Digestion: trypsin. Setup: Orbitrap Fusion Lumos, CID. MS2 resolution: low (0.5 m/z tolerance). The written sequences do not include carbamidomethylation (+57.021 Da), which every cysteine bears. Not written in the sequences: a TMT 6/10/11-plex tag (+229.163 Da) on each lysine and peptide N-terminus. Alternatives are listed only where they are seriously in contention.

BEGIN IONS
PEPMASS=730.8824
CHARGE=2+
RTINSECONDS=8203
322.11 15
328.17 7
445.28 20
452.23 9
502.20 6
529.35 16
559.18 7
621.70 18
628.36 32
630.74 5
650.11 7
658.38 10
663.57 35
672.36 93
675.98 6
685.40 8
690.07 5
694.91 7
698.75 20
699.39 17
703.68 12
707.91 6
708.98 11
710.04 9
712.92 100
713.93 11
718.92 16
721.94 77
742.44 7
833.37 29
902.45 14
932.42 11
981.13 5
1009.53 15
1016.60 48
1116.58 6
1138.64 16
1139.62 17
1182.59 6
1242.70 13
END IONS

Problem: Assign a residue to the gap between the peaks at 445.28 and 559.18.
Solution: The distance between the peaks is 113.90, which fits the residue mass of asparagine (N), 114.04.

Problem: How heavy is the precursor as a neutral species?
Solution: 1459.750 Da, obtained as 2 × (m/z − 1.00728).

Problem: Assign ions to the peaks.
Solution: y4 (445.28), y5 (559.18), y7 (833.37), y8 (932.42), b3 (529.35), b4 (628.36), b5 (742.44), b6 (902.45), b7 (1016.60), b9 (1242.70), precursor-H2O^2+ (721.94)

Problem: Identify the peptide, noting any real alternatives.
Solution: TVVVNCNPETV (0.99)